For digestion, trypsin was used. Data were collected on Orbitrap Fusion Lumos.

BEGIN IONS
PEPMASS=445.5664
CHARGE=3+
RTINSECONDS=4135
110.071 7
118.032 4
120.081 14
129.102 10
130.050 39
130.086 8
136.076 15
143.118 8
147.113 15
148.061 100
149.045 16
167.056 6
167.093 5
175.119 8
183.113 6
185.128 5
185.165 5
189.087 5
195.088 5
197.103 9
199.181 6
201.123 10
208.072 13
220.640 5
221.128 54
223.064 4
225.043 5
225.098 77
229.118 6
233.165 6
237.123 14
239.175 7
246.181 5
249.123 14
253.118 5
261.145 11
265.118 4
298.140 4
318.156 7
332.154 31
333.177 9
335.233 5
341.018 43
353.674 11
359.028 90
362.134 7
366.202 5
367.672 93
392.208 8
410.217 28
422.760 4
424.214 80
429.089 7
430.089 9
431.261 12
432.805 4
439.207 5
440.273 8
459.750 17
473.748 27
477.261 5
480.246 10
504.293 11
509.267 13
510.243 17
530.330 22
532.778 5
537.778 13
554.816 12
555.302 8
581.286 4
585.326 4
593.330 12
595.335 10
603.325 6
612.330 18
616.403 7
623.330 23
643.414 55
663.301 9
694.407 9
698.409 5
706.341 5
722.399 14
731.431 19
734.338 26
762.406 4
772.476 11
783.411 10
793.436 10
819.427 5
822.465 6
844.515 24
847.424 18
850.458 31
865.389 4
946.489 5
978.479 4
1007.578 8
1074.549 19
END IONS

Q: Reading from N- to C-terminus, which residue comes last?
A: E, that is, glutamate.

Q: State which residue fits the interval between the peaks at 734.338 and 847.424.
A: A gap of 113.086 fits leucine or isoleucine (L/I), residue mass 113.084.

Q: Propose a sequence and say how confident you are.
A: SHPFGHALVAGIE, secure, 99%

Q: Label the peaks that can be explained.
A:
ion	m/z
Imm-H	110.071
Imm-F	120.081
y1-H2O	130.050
y1	148.061
a2	197.103
b2	225.098
y2	261.145
b6^2	332.154
b7^2	367.672
b8^2	424.214
internal-HPFG	439.207
b9^2	473.748
b10^2	509.267
internal-PFGHA	510.243
b11^2	537.778
internal-PFGHAL	623.330
b6	663.301
a7	706.341
b7	734.338
a8	819.427
b8	847.424
b9	946.489
b11	1074.549

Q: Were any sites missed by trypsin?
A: No site was missed.

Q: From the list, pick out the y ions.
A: y1 and y2.

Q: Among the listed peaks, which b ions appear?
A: b2, b6, b7, b8, b9, b10 and b11.

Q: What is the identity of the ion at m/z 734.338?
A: Peak m/z 734.338 -> b7: the first 7 residues (SHPFGHA), charge 1+.